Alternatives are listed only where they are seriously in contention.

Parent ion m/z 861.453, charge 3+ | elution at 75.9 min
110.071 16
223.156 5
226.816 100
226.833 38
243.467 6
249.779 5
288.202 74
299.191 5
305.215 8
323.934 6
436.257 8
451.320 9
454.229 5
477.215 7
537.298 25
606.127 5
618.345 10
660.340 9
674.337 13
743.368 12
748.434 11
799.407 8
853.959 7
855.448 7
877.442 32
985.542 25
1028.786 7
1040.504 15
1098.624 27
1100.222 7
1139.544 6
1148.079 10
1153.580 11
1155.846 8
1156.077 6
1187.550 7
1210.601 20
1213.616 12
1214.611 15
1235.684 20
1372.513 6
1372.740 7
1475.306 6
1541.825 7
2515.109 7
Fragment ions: 288.202 = y2 | 877.442 = b5 | 1098.624 = y9 | 537.298 = b2 | 985.542 = y8 | 1210.601 = b8 | 1235.684 = y10 | 110.071 = imm(H) | 1040.504 = b6 | 674.337 = b9++ | 1153.580 = b7 | 1148.079 = b17++ | 618.345 = y10++ | 799.407 = b11++ | 305.215 = intact tag | 436.257 = b1 | 1372.740 = y11 | 855.448 = precursor-H2O+++
Best hit: [+304.2071]-MTPQDYIGHHLNNLQLDLR 0.99
PTMs: a TMTpro tag on the N-terminus; Elemental formula: C107[13C]7H181N31[15N]2O33S; Calculated mass: 2581.3396 Da; Share of listed intensity explained: 51%; Bond coverage: 10 of 18; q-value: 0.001; Observed mass: 2581.337 Da

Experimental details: Enzyme used for proteolysis: trypsin. Which instrument? Orbitrap Fusion Lumos.